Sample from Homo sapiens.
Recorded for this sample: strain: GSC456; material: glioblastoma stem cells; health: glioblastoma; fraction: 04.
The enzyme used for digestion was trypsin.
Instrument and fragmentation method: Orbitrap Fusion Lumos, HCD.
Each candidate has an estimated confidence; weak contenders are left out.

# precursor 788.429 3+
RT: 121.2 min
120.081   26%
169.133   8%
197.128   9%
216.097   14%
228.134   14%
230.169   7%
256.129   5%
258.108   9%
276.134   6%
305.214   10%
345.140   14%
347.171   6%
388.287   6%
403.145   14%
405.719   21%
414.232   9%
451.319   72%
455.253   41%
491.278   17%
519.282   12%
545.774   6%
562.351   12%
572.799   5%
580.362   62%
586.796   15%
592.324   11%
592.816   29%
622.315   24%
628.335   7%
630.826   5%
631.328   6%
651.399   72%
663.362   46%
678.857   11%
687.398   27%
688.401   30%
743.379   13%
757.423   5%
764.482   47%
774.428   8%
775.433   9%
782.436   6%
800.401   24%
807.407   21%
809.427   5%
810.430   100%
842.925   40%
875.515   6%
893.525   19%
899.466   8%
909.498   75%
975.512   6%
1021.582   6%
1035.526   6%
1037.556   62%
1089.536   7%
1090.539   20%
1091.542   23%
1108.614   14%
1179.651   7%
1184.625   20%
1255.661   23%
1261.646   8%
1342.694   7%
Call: [+304.2071]-TGEAFVQFASQEIAEK[+304.2071] (confidence 0.65); else [+304.2071]-TGEAFVQFASQELAEK[+304.2071] (confidence 0.30)
Precursor neutral mass: 2362.265 Da
Peak labels for the leading candidate: 120.081 = immonium F, 216.097 = int SQ, 228.134 = int VQ, 258.108 = int QE, 276.134 = int QF, 305.214 = intact tag, 345.140 = int SQE, 347.171 = int QFA, 451.319 = y1, 562.351 = y2-H2O, 580.362 = y2, 592.324 = b3, 651.399 = y3, 663.362 = b4, 764.482 = y4, 782.436 = a5, 810.430 = b5, 875.515 = y5-H2O, 893.525 = y5, 909.498 = b6, 1021.582 = y6, 1037.556 = b7, 1108.614 = y7, 1179.651 = y8, 1184.625 = b8, 1255.661 = b9, 1342.694 = b10